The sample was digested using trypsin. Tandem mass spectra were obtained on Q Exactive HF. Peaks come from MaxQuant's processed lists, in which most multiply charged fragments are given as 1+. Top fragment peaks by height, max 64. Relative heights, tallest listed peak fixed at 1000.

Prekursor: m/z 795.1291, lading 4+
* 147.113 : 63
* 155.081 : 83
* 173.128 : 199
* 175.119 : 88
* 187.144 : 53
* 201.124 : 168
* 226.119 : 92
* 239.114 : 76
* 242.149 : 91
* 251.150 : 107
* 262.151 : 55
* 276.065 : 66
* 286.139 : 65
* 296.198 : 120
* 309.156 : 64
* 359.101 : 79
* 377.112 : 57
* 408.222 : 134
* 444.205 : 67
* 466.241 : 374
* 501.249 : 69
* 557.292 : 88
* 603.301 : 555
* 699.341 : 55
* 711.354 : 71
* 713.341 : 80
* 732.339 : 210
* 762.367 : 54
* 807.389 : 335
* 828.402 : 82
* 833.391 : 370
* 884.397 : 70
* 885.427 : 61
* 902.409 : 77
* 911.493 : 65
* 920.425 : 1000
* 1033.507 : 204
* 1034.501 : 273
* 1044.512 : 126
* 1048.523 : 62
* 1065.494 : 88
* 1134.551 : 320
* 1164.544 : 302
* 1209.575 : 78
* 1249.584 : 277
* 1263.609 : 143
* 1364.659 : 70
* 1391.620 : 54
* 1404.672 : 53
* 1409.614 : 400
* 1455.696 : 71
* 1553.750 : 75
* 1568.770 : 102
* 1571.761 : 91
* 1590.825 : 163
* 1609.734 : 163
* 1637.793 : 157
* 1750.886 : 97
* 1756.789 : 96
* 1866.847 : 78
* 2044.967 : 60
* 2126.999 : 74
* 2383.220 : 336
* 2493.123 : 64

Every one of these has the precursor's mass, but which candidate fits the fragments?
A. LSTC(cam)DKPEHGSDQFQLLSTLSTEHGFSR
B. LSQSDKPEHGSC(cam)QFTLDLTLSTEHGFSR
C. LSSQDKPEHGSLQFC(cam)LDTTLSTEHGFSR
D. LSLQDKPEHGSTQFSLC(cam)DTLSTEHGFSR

D, sequence LSLQDKPEHGSTQFSLC(cam)DTLSTEHGFSR. The number of matched b and y ions is 10 for A, 11 for B, 11 for C and 21 for D.

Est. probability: 0.99
Explained peaks:
y8 920.425
y5 603.301
y12 1409.614
y4 466.241
y7 833.391
y10 1134.551
b21-17(2+) 1164.544
y11 1249.584
y6 732.339
y9 1033.507
a2 173.128
b2 201.124
y14 1609.734
b15-18 1637.793
b3-18 296.198
b14 1568.770
b16-18 1750.886
y15 1756.789
int(LQ) 242.149
y19(2+) 1065.494
y1 175.119
b5 557.292
b15(2+) 828.402
int(C(cam)DT-18) 359.101
y16-18 1866.847
y8-18 902.409
b19-18 2126.999
b13(2+) 711.354
int(C(cam)D) 276.065
b8 911.493
y22 2493.123
int(C(cam)DT) 377.112
y2 262.151
y12-18 1391.620
b13-17 1404.672